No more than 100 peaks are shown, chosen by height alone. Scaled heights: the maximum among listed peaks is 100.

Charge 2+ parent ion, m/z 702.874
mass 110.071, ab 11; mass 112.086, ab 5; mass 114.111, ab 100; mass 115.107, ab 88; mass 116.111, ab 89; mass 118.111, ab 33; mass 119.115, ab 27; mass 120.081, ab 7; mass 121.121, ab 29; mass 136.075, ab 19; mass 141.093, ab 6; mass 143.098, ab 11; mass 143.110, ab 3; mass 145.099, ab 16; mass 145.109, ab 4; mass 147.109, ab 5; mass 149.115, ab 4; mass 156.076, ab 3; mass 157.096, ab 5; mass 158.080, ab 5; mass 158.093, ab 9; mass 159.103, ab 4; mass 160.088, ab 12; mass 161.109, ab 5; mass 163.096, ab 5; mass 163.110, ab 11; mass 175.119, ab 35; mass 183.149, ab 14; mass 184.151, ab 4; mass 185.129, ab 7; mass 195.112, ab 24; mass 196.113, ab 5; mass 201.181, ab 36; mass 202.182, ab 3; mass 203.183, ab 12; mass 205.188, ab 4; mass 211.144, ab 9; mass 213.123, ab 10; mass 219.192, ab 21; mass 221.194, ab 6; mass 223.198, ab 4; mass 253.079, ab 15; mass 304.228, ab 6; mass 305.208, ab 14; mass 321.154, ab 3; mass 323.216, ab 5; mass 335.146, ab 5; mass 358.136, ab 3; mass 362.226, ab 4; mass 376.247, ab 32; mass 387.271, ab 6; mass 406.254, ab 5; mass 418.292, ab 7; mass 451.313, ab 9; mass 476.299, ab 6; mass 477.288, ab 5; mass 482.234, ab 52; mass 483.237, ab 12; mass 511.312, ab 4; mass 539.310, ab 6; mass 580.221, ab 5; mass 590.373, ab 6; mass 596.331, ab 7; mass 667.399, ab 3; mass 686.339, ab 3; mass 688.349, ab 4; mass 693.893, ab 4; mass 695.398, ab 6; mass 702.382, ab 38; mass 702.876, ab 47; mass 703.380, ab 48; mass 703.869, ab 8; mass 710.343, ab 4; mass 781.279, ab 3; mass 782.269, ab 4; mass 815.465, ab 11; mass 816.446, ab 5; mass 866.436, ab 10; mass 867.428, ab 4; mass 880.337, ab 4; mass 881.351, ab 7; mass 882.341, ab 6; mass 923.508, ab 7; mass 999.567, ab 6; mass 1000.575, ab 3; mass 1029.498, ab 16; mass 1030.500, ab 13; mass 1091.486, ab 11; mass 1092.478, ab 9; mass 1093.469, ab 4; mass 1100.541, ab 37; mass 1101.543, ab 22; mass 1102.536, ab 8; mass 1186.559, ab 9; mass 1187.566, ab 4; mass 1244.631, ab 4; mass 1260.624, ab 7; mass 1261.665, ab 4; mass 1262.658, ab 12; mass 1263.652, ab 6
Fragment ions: 175.119 -> y1 +R, 482.234 -> y4 +SGY, 710.343 -> y6 +LD, 866.436 -> y8 +GV, 1029.498 -> y9 +Y, 376.247 -> b1 +[iTRAQ8plex]-A, 539.310 -> b2 +Y, 596.331 -> b3 +G, 695.398 -> b4 +V, 923.508 -> b6 +LD, 158.093 -> y1-NH3, 321.154 -> y2-NH3, 511.312 -> a2, 112.086 -> imm R-NH3, 136.075 -> imm Y, 114.111 -> tag reporter, 115.107 -> tag reporter, 116.111 -> tag reporter, 118.111 -> tag reporter, 119.115 -> tag reporter, 121.121 -> tag reporter, 483.237 -> y4 iso1, 1030.500 -> y9 iso1
Leading candidate: [iTRAQ8plex]-AYGVLDSGYR
ID confidence: 99%
Molecular formula: C56[13C]7H97N16[15N]O19; Matched intensity: 46%; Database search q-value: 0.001; Protein: Proteasome subunit beta (C7M84_023237, A0A423U4H7); Residues: 202-211; Neutral mass: 1403.733 Da; Cleavage: one end was not made by the enzyme; Order not fixed by the main ion series: L5-D6, S7-Y9

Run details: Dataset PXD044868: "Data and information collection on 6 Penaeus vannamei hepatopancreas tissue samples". Source species: Penaeus vannamei. Experimental condition: material: hepatopancreas; treatment: white spot syndrome virus infection; time: 12 h post infection. Digest: trypsin. The data come from Q Exactive HF.